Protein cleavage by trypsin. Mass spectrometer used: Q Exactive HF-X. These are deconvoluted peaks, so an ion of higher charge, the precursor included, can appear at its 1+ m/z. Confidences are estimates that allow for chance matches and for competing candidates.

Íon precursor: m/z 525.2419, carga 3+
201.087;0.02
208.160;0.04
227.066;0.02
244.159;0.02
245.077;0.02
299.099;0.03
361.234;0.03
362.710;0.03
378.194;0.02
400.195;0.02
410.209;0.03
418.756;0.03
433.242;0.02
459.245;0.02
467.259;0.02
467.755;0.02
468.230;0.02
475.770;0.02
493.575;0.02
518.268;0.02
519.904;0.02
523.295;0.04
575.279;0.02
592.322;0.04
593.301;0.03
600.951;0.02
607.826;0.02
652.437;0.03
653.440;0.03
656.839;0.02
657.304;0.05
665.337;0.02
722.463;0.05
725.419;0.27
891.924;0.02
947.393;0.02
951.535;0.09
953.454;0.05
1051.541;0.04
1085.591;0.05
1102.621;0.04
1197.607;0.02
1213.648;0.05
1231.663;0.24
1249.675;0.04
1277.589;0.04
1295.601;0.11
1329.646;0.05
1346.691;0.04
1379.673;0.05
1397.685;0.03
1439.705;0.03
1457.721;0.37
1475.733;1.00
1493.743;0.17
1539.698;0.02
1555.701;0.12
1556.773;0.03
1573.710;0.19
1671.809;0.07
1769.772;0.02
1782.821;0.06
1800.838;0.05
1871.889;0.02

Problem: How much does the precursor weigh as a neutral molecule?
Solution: A neutral mass of 1572.704 Da follows from (m/z − 1.00728) × 3.

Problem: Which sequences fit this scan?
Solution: EDEGR(+6.02)R(+6.02)ES(+79.97)INDR(+6.02) (99%)

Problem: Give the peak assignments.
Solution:
b2-H2O: 227.066
b2: 245.077
b6^2+: 378.194
y3: 410.209
y4: 523.295
y5-H3PO4: 592.322
b8-H3PO4: 953.454
y9-H3PO4: 1102.621
y10-H3PO4: 1231.663
b11-H3PO4: 1295.601
y10: 1329.646
y11-H3PO4: 1346.691
prec: 1573.710

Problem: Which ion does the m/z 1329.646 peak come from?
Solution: The ion y10 accounts for m/z 1329.646: the last 10 residues (EGRRESINDR), charge 1+.

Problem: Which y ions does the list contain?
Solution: y3, y4 and y10.